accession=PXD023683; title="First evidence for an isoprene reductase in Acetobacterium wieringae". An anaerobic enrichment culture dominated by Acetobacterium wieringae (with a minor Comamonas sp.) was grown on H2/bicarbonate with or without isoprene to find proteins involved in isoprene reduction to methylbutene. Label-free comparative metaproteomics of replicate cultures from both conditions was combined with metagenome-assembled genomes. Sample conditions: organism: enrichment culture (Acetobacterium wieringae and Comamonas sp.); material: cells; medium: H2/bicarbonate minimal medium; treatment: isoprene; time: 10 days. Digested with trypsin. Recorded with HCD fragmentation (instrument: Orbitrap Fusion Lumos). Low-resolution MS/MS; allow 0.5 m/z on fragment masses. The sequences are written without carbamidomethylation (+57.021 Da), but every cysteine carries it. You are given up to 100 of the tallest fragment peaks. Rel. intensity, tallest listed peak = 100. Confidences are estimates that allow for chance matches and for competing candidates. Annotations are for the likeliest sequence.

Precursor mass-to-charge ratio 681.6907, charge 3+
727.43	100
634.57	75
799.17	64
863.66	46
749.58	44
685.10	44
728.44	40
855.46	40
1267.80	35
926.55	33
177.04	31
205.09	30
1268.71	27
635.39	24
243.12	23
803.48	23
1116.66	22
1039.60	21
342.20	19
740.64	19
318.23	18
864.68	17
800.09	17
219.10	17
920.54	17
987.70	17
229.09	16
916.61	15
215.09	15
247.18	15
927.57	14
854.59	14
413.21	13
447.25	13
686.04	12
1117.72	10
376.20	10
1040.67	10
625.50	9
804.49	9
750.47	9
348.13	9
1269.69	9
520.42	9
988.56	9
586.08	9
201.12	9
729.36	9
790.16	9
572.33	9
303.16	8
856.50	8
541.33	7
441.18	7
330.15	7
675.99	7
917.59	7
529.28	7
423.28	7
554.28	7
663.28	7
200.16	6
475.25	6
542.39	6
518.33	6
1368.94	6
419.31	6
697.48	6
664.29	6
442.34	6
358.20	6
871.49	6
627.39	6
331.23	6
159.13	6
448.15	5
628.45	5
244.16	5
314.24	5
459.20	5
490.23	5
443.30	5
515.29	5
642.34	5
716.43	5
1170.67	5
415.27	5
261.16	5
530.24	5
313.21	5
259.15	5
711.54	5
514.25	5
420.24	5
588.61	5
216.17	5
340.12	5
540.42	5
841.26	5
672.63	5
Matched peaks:
ion	m/z
y_3	303.16
y_5	529.28
y_7	727.43
y_8	855.46
y_9	926.55
y_10	1039.60
y_10++	520.42
y_12	1267.80
y_12++	634.57
y_13++	685.10
y_14++	749.58
y_15++	799.17
y_16++	863.66
b_2	205.09
b_3	318.23
b_4	447.25
y_2-NH3	229.09
y_4-NH3	415.27
y_12-H2O++	625.50
y_14-H2O++	740.64
y_15-H2O++	790.16
y_16-H2O++	854.59
a_2	177.04
a_5	518.33
y_11++ or b_11-H2O++	586.08
y_7 isotope	728.44
y_8 isotope	856.50
y_9 isotope	927.57
y_10 isotope	1040.67
y_12 isotope	1268.71
Peptide: GFLEVETPMLAKPTPEGAR
Confidence: 99%
Modifications: none; Chemical formula: C91H147N23O28S; Monoisotopic mass: 2042.0507 Da; Share of listed intensity explained: 57%; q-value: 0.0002; Neutral mass: 2042.050 Da